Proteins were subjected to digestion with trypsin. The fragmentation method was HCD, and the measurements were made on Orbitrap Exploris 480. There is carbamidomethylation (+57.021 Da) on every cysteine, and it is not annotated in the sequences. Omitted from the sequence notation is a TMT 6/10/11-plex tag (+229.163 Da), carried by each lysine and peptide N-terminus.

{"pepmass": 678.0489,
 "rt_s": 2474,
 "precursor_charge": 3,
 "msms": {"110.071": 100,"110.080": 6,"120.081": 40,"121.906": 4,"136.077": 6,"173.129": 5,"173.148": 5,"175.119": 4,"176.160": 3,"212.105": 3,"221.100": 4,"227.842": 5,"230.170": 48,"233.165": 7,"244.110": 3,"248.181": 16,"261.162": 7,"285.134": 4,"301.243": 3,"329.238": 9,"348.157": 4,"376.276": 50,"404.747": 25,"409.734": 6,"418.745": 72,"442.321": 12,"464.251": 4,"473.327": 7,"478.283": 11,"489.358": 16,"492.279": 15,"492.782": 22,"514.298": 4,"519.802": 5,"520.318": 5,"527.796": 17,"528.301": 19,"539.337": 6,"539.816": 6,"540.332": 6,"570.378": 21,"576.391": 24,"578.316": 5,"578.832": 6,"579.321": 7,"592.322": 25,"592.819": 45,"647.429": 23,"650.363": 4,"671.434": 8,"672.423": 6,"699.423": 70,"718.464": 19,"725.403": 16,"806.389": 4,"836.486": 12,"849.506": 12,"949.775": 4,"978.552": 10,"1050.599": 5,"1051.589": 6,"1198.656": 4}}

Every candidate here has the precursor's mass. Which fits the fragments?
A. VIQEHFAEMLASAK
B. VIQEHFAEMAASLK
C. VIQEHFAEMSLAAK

B

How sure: 99%
Ions assigned: y1 = 376.276 | y2 = 489.358 | y3 = 576.391 | y4 = 647.429 | y5 = 718.464 | y6 = 849.506 | y7 = 978.552 | b1 = 329.238 | b2 = 442.321 | b3 = 570.378 | b4 = 699.423 | b5 = 836.486 | b5++ = 418.745 | b6++ = 492.279 | b7++ = 527.796 | b8++ = 592.322 | b5-H2O++ = 409.734 | a1 = 301.243 | int. HF = 285.134 | int. FAE = 348.157 | imm(H) = 110.071 | imm(F) = 120.081 | whole tag = 230.170 | b7++ M+1 = 528.301